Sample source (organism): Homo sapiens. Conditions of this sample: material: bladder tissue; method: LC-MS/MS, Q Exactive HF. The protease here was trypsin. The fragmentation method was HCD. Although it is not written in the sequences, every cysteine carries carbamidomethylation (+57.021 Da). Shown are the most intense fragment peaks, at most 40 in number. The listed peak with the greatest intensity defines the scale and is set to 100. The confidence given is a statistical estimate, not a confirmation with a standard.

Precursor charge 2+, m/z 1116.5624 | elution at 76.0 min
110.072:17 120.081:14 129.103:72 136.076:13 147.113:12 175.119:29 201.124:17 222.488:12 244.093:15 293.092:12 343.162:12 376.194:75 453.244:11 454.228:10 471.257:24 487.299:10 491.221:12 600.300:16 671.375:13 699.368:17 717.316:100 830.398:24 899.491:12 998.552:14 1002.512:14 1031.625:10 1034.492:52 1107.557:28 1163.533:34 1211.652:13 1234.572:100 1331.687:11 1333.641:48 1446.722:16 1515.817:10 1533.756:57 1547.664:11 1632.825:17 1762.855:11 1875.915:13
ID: EVKNEVSLVAEGFLPEDGSGR [firm, 99%]
PTMs: none
Elemental formula: C96H154N26O35
Monoisotopic mass: 2231.1070 Da
Precursor mass error: +1.5 ppm
Backbone bonds with an ion: 15 of 20
Protein match: Elongator complex protein 1 (ELP1, O95163)
Taxon: Homo sapiens
Observed mass: 2231.110 Da
Order not fixed by the main ion series: E1-V2, G12-F13, P15-E16, G18-G20
Annotated peaks: [(1234.572, "y12+"), (717.316, "y7+"), (376.194, "y4+"), (1533.756, "y15+"), (1034.492, "y10+"), (1333.641, "y13+"), (1163.533, "y11+"), (175.119, "y1+"), (1107.557, "precursor-H2O++"), (830.398, "y8+"), (471.257, "b4+"), (1632.825, "y16+"), (201.124, "a2+"), (699.368, "b6+"), (600.300, "b5+"), (1446.722, "y14+"), (244.093, "NE internal"), (120.081, "imm. F"), (1002.512, "y19++"), (998.552, "b9+"), (671.375, "a6+"), (1875.915, "y18+"), (491.221, "y5+"), (343.162, "NEV internal"), (899.491, "b8+"), (453.244, "b4-H2O+"), (1515.817, "b14+"), (454.228, "b4-NH3+")]